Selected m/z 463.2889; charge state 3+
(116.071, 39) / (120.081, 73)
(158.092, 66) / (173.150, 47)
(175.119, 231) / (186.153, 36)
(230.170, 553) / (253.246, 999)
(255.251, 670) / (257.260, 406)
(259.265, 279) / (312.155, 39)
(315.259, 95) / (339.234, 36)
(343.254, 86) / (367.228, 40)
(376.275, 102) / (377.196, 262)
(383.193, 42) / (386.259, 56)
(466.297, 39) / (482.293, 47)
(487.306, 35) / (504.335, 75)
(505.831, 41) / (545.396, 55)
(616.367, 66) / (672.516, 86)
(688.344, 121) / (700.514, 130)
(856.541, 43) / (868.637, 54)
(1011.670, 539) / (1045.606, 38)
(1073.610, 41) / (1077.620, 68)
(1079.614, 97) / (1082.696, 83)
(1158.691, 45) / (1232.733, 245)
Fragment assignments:
175.119  y1 +R
377.196  y3 +AM
688.344  y6 +PVD
1045.606  y7 +K(tmt)
343.254  b1 +(tmt)-I
700.514  b2 +K(tmt)
1011.670  b5 +PVD
1082.696  b6 +A
158.092  y1-NH3
315.259  a1
672.516  a2
312.155  int(PVD)
383.193  int(PVDA)
230.170  intact tag
Top candidate: (tmt)-IK(tmt)PVDAMR (confident)
Mods: a TMT 6/10/11-plex tag on the N-terminus and a TMT 6/10/11-plex tag on K2; Chemical formula: C56[13C]8H112N14[15N]2O15S; Share of listed intensity explained: 39%; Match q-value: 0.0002; Protein match: soluble epoxide hydrolase (KIW84_030575, A0A9D4XSR8); Location: 136-143; Species: Pisum sativum; Order not shown by the fragments: P3-D5

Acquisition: The sample derives from Lathyrus oleraceus subsp. oleraceus. Conditions of this sample: material: seed protein isolate. Proteins were subjected to digestion with trypsin. Instrument of acquisition: Q Exactive.